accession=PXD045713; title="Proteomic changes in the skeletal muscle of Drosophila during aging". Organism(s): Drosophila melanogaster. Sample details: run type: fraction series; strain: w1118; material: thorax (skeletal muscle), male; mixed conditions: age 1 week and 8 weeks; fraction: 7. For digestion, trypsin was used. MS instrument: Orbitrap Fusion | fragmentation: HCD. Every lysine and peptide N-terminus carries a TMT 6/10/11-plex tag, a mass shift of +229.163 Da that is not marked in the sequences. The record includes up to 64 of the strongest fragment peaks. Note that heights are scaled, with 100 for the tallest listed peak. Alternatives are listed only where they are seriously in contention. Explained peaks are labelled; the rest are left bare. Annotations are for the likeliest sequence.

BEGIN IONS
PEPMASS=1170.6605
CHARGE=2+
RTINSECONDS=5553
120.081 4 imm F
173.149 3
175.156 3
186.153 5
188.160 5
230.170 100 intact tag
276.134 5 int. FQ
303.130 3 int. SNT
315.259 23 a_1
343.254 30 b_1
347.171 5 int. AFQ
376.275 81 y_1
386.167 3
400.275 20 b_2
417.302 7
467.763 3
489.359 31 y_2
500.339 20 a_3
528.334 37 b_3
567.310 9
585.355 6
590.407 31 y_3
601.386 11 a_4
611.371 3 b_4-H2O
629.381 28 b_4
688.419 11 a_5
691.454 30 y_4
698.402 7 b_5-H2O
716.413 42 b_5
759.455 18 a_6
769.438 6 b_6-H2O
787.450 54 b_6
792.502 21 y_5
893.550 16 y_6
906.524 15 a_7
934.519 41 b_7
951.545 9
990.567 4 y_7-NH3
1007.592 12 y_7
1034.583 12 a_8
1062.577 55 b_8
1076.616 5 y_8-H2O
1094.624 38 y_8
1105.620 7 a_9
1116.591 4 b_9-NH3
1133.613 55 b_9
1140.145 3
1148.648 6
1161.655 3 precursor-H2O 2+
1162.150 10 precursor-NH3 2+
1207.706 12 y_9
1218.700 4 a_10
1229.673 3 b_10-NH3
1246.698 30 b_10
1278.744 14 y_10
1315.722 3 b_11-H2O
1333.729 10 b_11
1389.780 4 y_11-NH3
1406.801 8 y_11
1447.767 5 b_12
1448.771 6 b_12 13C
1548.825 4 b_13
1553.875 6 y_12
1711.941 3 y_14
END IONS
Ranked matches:
1. LGQTSAFQAISNTTTTIK, 0.99
Modifications: only the fixed ones
Molecular formula: C97[13C]8H176N24[15N]2O33
Calculated monoisotopic mass: 2339.3102 Da
Share of listed intensity explained: 94%
Backbone bonds with an ion: 17 of 17
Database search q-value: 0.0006